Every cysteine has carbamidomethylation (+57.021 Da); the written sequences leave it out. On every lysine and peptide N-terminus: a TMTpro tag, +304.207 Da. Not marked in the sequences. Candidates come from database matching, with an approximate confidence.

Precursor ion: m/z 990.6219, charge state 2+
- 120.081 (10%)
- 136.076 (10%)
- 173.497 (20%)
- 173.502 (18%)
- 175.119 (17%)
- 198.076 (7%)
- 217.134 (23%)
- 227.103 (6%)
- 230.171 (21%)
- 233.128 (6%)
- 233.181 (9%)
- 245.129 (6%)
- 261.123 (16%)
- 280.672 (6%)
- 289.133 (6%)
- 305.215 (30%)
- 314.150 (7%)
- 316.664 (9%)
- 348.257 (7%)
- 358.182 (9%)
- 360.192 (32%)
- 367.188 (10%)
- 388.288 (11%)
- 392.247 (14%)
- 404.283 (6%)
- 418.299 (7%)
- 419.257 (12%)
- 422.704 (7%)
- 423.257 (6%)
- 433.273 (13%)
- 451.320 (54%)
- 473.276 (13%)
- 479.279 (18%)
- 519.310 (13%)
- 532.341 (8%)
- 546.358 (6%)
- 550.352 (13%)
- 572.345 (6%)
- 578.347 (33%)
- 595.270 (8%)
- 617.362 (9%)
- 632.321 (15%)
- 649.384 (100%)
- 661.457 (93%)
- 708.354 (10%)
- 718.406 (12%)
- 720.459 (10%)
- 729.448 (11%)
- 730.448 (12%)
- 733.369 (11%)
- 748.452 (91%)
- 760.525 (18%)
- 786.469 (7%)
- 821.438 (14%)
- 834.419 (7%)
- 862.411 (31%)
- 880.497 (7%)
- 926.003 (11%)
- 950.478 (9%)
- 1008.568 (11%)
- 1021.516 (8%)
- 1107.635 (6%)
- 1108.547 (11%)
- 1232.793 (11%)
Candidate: SSVAVPYVIVPLK
Match confidence: 99%
Competing matches: none found
Formula: C82[13C]14H160N16[15N]4O23; Matched intensity: 56%; Bonds covered: 10 of 12; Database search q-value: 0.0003; Measured neutral mass: 1979.229 Da
Explained peaks: imm Y 136.076, PY-CO internal 233.128, PY internal 261.123, whole tag 305.215, VPY internal 360.192, b1 392.247, y1 451.320, PYVI internal 473.276, b2 479.279, a3 550.352, PYVIV internal 572.345, b3 578.347, b4 649.384, y3 661.457, a5 720.459, b5-H2O 730.448, b5 748.452, y4 760.525, b7 1008.568, b8 1107.635, y8 1232.793

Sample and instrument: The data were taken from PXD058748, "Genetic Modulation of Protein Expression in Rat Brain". Organism: Rattus norvegicus. Conditions of this sample: material: whole brain. Proteins were digested with trypsin. Instrument: Orbitrap Fusion (fragmentation by HCD).